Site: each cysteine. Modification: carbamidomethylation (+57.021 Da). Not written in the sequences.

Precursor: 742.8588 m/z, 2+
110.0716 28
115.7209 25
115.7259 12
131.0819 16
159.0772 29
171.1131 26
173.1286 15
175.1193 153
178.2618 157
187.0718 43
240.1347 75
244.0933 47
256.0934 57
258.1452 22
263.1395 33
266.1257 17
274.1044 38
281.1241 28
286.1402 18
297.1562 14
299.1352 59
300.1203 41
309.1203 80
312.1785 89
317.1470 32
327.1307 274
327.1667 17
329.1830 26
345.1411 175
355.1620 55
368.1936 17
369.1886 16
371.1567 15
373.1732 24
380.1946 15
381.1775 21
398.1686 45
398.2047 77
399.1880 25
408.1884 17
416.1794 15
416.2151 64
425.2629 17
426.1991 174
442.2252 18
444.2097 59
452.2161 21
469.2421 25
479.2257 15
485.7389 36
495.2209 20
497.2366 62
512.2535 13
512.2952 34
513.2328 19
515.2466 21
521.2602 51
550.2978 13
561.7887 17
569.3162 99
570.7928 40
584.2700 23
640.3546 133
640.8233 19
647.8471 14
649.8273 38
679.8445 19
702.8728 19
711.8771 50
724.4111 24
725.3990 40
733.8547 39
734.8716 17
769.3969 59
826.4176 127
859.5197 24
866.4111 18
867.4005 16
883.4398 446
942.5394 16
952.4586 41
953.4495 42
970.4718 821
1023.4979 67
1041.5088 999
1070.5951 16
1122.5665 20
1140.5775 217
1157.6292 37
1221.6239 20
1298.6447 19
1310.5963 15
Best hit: ADGTVASGGEAGSIHR
Estimated probability: 99%
Formula: C59H97N21O24
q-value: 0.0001
Protein match: Methyltransferase (ccrM, Q2KBI0)
Order not fixed by the main ion series: A1-D2
Matched peaks:
1041.5088: y11
970.4718: y10
883.4398: y9
327.1307: b4-18
1140.5775: y12
345.1411: b4
426.1991: b5-18
175.1193: y1
640.3546: y6
826.4176: y8
569.3162: y5
312.1785: y2
240.1347: internal GTV-18
1023.4979: y11-18
416.2151: a5
497.2366: b6-18
769.3969: y7
444.2097: b5
256.0934: internal DGT-18
521.2602: y11^2
244.0933: b3
187.0718: b2
953.4495: y10-17
952.4586: y10-18
570.7928: y12^2
733.8547: prec-18^2
649.8273: y14^2
274.1044: internal DGT
485.7389: y10^2
512.2952: y4
317.1470: a4
159.0772: a2
110.0716: imm. H
171.1131: internal VA
329.1830: internal GTVA
373.1732: internal DGTV
584.2700: b7-18
258.1452: internal GTV
515.2466: b6
1122.5665: y12-18
1298.6447: y14
640.8233: y14-18^2
442.2252: y9^2
866.4111: y9-17
561.7887: y12-18^2
425.2629: y3
1310.5963: b15
512.2535: y11-18^2

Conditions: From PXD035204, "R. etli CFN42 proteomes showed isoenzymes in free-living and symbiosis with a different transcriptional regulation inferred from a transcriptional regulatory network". Derived from Rhizobium etli CFN 42. The sample: strain: CFN42; material: free-living cells; setting: free-living culture; time: 6 h growth; medium: minimal medium with ammonium chloride and succinate. Proteolysis: trypsin. MS instrument: LTQ | fragmentation: HCD.